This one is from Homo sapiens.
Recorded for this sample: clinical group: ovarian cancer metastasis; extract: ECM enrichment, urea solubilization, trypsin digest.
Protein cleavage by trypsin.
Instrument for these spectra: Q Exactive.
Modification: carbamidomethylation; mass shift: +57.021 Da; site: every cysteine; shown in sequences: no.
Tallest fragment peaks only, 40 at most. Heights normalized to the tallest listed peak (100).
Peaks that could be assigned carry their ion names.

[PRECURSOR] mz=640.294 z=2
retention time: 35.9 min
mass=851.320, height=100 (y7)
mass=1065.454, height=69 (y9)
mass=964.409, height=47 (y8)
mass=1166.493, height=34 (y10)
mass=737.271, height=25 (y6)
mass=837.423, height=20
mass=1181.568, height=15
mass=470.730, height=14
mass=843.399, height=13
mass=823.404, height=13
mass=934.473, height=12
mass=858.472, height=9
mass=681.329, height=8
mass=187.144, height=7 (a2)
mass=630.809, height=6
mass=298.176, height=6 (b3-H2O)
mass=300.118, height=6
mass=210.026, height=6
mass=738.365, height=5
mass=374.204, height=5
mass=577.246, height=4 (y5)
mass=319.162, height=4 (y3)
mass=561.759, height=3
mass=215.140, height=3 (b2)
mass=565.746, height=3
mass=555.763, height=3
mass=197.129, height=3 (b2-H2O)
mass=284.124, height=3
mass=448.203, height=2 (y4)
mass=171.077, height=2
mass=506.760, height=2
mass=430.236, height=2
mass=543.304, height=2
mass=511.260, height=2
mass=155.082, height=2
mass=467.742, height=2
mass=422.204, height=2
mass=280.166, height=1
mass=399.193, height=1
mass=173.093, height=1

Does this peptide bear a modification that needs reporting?
No, nothing to report.

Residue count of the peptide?
It has 11 residues.

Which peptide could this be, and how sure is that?
LTTINCEEGDK (confidence 99%)

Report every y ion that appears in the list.
y3, y4, y5, y6, y7, y8, y9 and y10.

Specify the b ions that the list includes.
b2.

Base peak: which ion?
What appears at m/z 851.320 is y7, namely the last 7 residues (NCEEGDK), charge 1+.

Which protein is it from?
Gamma-interferon-inducible protein 16 (IFI16, Q16666), residues 722 to 732.